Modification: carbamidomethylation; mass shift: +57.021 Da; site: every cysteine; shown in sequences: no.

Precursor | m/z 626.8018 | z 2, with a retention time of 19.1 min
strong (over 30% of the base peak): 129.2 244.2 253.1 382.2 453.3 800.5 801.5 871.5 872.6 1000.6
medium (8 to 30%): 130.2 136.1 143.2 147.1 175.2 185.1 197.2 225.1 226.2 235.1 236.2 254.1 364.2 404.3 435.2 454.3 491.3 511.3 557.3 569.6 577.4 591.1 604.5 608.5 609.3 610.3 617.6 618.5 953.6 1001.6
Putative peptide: DHEAPVLSCPK
ID confidence: secure, 99%
Calculated monoisotopic mass: 1251.5918 Da | Precursor error: -2.2 ppm | Share of listed intensity explained: 71% | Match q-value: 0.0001 | Source protein: Sushi, von Willebrand factor type A, EGF and pentraxin domain-containing protein 1-like (A0A913XUJ7) | Protein positions: 547-557 | Species: Exaiptasia diaphana | Precursor neutral mass: 1251.589 Da
Peak assignments:
m/z 253.1: b2
m/z 129.2: y1-H2O
m/z 800.5: y7
m/z 382.2: b3
m/z 871.5: y8
m/z 244.2: y2
m/z 1000.6: y9
m/z 453.3: b4
m/z 801.5: y7 iso1
m/z 872.6: y8 iso1
m/z 147.1: y1
m/z 491.3: y4
m/z 569.6: y10²⁺
m/z 604.5: y5
m/z 364.2: b3-H2O
m/z 226.2: y2-H2O
m/z 1001.6: y9 iso1
m/z 225.1: a2
m/z 404.3: y3
m/z 435.2: b4-H2O
m/z 454.3: b4 iso1
m/z 236.2: b2-NH3
m/z 235.1: b2-H2O

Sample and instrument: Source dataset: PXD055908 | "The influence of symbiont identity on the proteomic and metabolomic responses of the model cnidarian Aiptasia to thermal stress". Taxonomy: Exaiptasia diaphana. Experimental condition: material: host tissue fraction (symbionts removed). Digestion enzyme: trypsin. Note that the data were acquired on Orbitrap Fusion Lumos with HCD fragmentation. Fragment tolerance: 0.5 m/z.